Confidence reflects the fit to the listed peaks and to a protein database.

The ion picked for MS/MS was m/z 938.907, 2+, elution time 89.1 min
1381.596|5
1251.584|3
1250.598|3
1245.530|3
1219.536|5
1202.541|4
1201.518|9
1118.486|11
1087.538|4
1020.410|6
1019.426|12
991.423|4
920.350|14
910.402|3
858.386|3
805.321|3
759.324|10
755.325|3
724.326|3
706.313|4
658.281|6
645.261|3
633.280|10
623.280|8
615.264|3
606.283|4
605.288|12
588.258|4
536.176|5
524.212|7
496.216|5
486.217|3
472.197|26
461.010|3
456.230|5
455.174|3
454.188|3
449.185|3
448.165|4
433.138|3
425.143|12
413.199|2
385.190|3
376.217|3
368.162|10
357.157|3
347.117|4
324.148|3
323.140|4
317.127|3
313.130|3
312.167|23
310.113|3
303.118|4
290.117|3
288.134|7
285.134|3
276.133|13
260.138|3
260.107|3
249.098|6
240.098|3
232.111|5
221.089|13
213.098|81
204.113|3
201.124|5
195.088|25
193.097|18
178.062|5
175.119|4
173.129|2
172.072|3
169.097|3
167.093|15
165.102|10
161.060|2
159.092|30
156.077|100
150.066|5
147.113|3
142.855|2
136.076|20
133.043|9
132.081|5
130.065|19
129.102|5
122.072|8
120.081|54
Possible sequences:
- GYFQHGDDVVTWC(+57.02)VGH 99%
Modified residues: carbamidomethylation on C13
Chemical formula: C84H113N23O25S
Matched intensity: 72%
Cleavages seen: 14 of 15
Protein: DNA topoisomerase (traE, B1VJ64)
Protein positions: 30-45
Species: Proteus mirabilis
Termini: one end was not made by the enzyme
Ions assigned: y1 at 156.077 | y2 at 213.098 | immonium F at 120.081 | immonium W at 159.092 | y4 at 472.197 | y2-H2O at 195.088 | y3 at 312.167 | immonium Y at 136.076 | a2 at 193.097 | b8 at 920.350 | int(FQ) at 276.133 | b2 at 221.089 | int(HGDD) at 425.143 | b9 at 1019.426 | b10 at 1118.486 | y6 at 759.324 | b5 at 633.280 | b3 at 368.162 | b11-H2O at 1201.518 | immonium C(cam) at 133.043 | int(TW) at 288.134 | y5 at 658.281 | int(C(+57.02)V-CO) at 232.111 | int(VT) at 201.124 | b4 at 496.216 | y12 at 1381.596 | b11 at 1219.536 | int(WC(+57.02)) at 347.117 | a9 at 991.423 | int(TWC(+57.02)) at 448.165 | y13(2+) at 755.325 | b7 at 805.321 | b5-H2O at 615.264 | int(HGD) at 310.113 | y7 at 858.386 | int(C(+57.02)VG) at 317.127 | y15(2+) at 910.402 | y4-H2O at 454.188 | int(TW-CO) at 260.138 | int(C(+57.02)V) at 260.107 | int(VT-CO) at 173.129

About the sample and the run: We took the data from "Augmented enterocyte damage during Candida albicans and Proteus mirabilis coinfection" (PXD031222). Species listed for the study: Candida albicans and Proteus mirabilis HI4320. The sample: strain: HI4320; medium: KBM cell culture medium; treatment: none (unconditioned medium); time: 5 h. The protease used was trypsin. These spectra were measured on Q Exactive HF.